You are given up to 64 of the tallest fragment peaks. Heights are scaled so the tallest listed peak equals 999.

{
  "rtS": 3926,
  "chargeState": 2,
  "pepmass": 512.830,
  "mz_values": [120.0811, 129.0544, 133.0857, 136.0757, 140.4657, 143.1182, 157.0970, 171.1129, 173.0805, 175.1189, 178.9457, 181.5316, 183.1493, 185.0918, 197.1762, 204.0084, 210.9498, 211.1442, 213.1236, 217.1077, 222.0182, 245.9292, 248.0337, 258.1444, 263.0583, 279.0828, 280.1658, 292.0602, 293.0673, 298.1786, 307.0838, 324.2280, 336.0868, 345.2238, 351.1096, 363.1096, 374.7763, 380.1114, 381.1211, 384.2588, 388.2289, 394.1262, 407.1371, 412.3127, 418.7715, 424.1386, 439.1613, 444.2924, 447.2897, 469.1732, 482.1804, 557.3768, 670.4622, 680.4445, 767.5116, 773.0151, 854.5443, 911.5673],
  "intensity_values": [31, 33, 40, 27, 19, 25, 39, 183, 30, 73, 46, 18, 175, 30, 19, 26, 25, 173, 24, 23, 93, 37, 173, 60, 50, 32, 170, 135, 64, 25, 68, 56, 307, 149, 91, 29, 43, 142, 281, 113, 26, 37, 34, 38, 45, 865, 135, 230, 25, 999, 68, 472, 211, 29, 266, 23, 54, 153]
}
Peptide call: LGSPLLVGIR
Est. probability: 0.99
Modified residues: none | Molecular formula: C47H85N13O12 | Calculated monoisotopic mass: 1023.6441 Da | Explained intensity: 33% | Backbone bonds with an ion: 8 of 9 | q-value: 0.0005 | From protein: glutamine--fructose-6-phosphate transaminase (isomerizing) (PTSG_04045, F2U7M1) | Organism: Salpingoeca rosetta | Observed mass: 1023.645 Da
Assigned peaks: 557.38 is y(5), 767.51 is y(7), 444.29 is y(4), 670.46 is y(6), 171.11 is b(2), 280.17 is int. SPL-H2O, 911.57 is y(9), 345.22 is y(3), 384.26 is y(7)(2+), 175.12 is y(1), 258.14 is b(3), 324.23 is int. PLL, 854.54 is y(8), 418.77 is y(8)-H2O(2+), 298.18 is int. SPL, 143.12 is a(2)

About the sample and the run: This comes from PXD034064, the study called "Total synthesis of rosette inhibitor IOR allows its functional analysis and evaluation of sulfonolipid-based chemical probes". The protease used was trypsin.